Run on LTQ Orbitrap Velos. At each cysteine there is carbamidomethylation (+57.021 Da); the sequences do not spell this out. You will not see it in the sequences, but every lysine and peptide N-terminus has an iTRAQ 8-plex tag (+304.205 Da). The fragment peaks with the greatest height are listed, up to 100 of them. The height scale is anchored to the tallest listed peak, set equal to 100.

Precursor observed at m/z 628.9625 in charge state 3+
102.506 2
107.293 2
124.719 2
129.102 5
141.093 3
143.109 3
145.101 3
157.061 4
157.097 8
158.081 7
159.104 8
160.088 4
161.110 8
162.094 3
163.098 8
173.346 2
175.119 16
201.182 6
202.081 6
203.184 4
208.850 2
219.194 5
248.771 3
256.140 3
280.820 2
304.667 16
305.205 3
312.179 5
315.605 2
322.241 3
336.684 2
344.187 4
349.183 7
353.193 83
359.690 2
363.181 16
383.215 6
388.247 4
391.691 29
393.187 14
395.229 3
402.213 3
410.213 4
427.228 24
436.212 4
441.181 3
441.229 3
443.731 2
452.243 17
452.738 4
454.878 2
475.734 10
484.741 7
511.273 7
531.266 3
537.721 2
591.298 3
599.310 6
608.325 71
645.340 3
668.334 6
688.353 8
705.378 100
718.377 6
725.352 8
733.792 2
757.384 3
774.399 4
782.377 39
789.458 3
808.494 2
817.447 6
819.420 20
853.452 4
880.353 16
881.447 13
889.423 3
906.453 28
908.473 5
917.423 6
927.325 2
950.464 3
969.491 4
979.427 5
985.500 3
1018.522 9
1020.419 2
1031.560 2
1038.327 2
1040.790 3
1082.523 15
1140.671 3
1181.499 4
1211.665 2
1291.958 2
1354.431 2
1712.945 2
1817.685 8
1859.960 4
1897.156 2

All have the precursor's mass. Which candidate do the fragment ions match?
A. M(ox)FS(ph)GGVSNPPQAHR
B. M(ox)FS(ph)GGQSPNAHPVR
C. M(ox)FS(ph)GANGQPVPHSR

A.

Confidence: very strong
Peak annotations: {"175.119": "y1", "312.179": "y2", "383.215": "y3", "511.273": "y4", "256.140": "y4^2+", "608.325": "y5", "304.667": "y5^2+", "705.378": "y6", "353.193": "y6^2+", "819.420": "y7", "410.213": "y7^2+", "906.453": "y8", "452.243": "b1", "599.310": "b2", "880.353": "b5", "979.427": "b6", "591.298": "y5-17", "688.353": "y6-17", "889.423": "y8-17", "668.334": "b3-98", "725.352": "b4-98", "782.377": "b5-98", "881.447": "b6-98", "1082.523": "b8-98", "129.102": "GV-28 internal", "157.097": "GV internal", "202.081": "SN internal", "531.266": "PPQAH internal"}